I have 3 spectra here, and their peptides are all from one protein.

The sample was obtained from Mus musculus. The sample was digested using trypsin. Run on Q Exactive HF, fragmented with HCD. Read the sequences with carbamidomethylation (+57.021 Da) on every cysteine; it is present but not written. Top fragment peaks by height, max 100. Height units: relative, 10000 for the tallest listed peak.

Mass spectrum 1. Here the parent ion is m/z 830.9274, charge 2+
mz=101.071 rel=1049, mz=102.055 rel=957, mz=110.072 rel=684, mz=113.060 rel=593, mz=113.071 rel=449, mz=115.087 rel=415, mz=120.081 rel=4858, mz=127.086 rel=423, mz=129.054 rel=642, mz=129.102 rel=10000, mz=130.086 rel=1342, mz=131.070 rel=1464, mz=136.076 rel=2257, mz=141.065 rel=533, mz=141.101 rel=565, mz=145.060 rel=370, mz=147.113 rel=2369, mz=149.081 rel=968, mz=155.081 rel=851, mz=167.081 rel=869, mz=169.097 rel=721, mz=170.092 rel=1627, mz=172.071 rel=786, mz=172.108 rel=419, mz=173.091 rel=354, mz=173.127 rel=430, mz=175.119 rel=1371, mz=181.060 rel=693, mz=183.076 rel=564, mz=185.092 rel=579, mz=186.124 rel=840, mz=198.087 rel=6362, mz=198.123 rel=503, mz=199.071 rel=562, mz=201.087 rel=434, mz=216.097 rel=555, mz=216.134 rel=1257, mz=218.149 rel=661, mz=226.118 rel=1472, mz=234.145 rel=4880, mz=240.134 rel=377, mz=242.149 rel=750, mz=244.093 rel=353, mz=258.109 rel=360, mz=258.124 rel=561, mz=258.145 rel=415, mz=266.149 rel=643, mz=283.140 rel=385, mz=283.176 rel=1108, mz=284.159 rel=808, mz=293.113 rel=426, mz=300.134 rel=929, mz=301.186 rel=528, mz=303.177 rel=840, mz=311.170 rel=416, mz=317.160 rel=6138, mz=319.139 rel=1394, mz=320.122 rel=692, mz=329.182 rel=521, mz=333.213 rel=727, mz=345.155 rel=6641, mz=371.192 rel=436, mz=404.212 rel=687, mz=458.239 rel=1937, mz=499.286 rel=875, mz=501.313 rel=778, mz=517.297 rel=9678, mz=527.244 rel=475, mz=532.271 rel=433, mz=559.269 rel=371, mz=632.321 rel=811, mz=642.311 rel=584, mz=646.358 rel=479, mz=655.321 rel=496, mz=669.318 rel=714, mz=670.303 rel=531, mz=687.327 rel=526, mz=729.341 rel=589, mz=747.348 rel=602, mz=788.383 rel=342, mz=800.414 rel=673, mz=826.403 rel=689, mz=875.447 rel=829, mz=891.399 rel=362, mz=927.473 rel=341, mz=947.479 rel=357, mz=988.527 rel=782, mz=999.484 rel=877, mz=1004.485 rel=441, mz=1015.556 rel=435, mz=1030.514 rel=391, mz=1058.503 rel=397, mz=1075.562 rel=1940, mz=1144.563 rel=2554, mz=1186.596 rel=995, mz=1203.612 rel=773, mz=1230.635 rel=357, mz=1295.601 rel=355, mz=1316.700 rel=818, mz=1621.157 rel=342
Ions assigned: y1+ +K 147.113, y2+ +S 234.145, y3+ +V 333.213, y5+ +PS 517.297, y6+ +D 632.321, y7+ +D 747.348, y8+ +K 875.447, y9+ +L 988.527, y10+ +S 1075.562, y11+ +Q 1203.612, y12+ +I 1316.700, b1+ +[Delta:H(2)C(2)]-N 141.065, b2+ +G 198.087, b3+ +F 345.155, b4+ +I 458.239, b10+ 1144.563, y1-H2O+ 129.102, y1-NH3+ 130.086, y2-H2O+ 216.134, y5-H2O+ 499.286, y7-H2O+ 729.341, y11-NH3+ 1186.596, b2-NH3+ 181.060, b6-H2O+ 655.321, a1+ 113.071, a2+ 170.092, a3+ 317.160, PS-H2O internal 167.081, PS internal 185.092, QS internal 216.097, IQ internal 242.149, PSV-H2O internal 266.149, PSV internal 284.159, IQS-H2O internal 311.170, IQS internal 329.182, PSVS internal 371.192, imm Q 101.071, imm F 120.081
Call: [Delta:H(2)C(2)]-NGFIQSLKDDPSVSK (highly likely)

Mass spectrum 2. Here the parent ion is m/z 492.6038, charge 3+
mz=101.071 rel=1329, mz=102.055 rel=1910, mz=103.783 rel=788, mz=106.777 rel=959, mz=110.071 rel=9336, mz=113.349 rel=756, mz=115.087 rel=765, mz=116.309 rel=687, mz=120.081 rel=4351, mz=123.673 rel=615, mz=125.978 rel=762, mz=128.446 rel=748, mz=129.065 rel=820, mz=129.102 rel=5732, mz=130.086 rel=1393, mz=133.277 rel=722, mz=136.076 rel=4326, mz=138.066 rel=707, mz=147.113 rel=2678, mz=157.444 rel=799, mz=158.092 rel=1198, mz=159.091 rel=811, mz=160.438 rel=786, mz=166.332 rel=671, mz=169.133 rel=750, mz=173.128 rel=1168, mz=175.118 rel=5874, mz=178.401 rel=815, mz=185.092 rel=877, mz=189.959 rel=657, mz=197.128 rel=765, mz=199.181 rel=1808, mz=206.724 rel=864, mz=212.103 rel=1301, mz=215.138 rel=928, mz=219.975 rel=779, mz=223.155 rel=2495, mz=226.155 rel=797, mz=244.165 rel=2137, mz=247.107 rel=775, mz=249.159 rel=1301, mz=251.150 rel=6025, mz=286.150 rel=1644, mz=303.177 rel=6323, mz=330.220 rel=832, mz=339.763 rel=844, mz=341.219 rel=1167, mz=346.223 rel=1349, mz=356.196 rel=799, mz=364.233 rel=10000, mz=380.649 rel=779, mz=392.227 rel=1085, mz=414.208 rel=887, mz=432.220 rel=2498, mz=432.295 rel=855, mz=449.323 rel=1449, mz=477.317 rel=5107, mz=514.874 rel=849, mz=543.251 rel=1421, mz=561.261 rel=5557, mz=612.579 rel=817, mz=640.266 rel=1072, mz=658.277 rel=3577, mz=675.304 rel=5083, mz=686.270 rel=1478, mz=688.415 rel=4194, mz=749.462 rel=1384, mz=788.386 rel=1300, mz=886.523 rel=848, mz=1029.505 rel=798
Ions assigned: y1+ +R 175.118, y2+ +Q 303.177, y3+ +E 432.220, y4+ +E 561.261, y5+ +N 675.304, y6+ +L 788.386, b3+ +ILH 364.233, b4+ +L 477.317, b6+ +PN 688.415, y1-NH3+ 158.092, y2-NH3+ 286.150, y3-H2O+ 414.208, y4-H2O+ 543.251, y5-NH3+ 658.277, b3-H2O+ 346.223, a2+ 199.181, a4+ 449.323, PN internal 212.103, LH-CO internal 223.155, LH internal 251.150, imm Q 101.071, imm E 102.055, imm H 110.071
Call: ILHLPNLNEEQR (almost certain)

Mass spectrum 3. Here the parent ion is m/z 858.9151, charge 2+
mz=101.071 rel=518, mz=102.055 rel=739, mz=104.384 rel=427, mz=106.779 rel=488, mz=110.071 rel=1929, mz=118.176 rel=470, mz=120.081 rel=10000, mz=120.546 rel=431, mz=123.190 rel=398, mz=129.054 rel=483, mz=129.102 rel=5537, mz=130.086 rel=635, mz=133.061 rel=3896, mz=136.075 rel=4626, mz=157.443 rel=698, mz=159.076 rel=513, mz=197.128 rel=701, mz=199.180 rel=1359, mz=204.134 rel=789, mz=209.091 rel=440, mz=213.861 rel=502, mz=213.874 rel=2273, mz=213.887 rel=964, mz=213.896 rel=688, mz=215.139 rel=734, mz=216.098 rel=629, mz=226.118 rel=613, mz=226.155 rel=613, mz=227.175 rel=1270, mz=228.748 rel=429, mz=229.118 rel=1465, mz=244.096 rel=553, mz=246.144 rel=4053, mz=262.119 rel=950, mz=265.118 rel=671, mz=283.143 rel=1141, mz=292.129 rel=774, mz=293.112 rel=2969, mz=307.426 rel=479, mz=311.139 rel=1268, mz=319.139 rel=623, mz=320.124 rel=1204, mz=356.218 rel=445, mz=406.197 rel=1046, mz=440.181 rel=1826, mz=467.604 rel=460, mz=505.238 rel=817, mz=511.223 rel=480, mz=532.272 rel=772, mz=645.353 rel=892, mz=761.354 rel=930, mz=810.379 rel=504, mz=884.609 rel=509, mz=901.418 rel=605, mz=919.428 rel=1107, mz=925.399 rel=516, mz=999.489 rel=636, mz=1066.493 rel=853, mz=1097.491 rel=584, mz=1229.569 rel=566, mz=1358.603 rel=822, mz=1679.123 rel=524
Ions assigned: y1+ +N 133.061, y2+ +L 246.144, b2+ +FN 262.119, b4+ +KD 505.238, b6+ +QQ 761.354, b8+ +SA 919.428, b9+ +F 1066.493, b10+ +Y 1229.569, b11+ +E 1358.603, y2-NH3+ 229.118, b8-H2O+ 901.418, SA internal 159.076, IL-CO internal 199.180, QS internal 216.098, IL internal 227.175, YE-CO internal 265.118, FY-CO internal 283.143, YE internal 293.112, FY internal 311.139, EIL internal 356.218, YEI internal 406.197, FYE internal 440.181, imm Q 101.071, imm E 102.055, imm F 120.081, imm Y 136.075
Call: FNKDQQSAFYEILN (almost certain)

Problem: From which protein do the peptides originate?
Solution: Immunoglobulin G-binding protein A (spa, P38507, Staphylococcus aureus).

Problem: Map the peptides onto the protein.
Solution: FNKDQQSAFYEILN (100-113), ILHLPNLNEEQR (227-238), NGFIQSLKDDPSVSK (297-311).

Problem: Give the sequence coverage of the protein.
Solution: 41 of 508 amino acid residues (8%).